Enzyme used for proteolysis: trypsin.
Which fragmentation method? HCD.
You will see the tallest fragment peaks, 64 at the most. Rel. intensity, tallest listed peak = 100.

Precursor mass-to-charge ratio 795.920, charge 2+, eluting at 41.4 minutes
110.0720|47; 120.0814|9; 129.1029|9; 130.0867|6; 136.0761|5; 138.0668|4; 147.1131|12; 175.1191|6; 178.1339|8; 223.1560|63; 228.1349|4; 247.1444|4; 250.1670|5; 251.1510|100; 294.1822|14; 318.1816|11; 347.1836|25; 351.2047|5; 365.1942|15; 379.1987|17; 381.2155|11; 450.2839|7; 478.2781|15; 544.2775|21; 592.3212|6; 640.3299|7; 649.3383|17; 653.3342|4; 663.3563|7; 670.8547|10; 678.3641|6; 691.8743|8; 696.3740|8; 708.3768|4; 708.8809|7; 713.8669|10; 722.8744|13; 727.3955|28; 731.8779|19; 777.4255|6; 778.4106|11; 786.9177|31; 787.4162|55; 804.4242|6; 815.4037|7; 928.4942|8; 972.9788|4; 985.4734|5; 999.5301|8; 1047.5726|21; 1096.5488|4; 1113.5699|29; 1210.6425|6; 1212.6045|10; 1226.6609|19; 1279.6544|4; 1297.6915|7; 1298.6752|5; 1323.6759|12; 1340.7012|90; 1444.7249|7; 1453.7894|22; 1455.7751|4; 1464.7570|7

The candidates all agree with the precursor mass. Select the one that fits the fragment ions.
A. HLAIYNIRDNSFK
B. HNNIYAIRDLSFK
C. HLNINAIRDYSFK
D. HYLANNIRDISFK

The peptide is HLNINAIRDYSFK (C).

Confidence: 90%
Fragment assignments:
b2: 251.1510
y11: 1340.7012
a2: 223.1560
p-17^2+: 787.4162
immonium H: 110.0720
p-18^2+: 786.9177
y9: 1113.5699
y12^2+: 727.3955
b3-18: 347.1836
y12: 1453.7894
b9: 1047.5726
y4: 544.2775
y10: 1226.6609
b11^2+: 649.3383
b3: 365.1942
b4: 478.2781
y2: 294.1822
b12^2+: 722.8744
y11-17: 1323.6759
y1: 147.1131
y3: 381.2155
y11^2+: 670.8547
b12-18^2+: 713.8669
immonium F: 120.0814
y1-18: 129.1029
y7: 928.4942
y8: 999.5301
b6: 663.3563
b12: 1444.7249
y6: 815.4037
b11-18^2+: 640.3299
a4: 450.2839
y1-17: 130.0867
b10: 1210.6425
b5: 592.3212
immonium Y: 136.0761
LN internal: 228.1349
b11-18: 1279.6544
y9-17: 1096.5488